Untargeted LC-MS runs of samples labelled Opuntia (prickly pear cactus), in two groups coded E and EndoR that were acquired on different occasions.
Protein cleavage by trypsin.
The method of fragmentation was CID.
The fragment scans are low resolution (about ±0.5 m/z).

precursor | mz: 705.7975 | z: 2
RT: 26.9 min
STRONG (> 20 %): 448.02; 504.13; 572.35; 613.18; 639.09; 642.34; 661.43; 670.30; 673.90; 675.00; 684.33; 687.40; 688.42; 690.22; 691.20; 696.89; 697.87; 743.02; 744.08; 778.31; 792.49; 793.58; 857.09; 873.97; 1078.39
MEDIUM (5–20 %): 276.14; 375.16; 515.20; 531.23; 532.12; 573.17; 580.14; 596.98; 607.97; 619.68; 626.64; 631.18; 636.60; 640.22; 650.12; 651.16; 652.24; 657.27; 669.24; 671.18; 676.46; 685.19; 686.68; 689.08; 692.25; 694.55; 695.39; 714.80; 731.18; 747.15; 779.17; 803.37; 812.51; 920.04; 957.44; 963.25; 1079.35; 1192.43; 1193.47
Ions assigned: 276.14 (y2 +EK) | 375.16 (y3 +V) | 504.13 (y4 +E) | 690.22 (y6 +GE) | 803.37 (y7 +I) | 963.25 (y8 +C(cam)) | 1078.39 (y9 +D) | 1192.43 (y10 +N) | 448.02 (b4) | 607.97 (b5 +C(cam)) | 778.31 (b7 +IG) | 580.14 (a5) | 696.89 (p-H2O^2) | 691.20 (y6+i) | 1079.35 (y9+i)
Top candidate: M(ox)ANDC(cam)IGEEVEK [secure]
Calculated monoisotopic mass: 1409.5803 Da; Error: +0.1 ppm; Intensity explained: 26%; Bonds covered: 9 of 11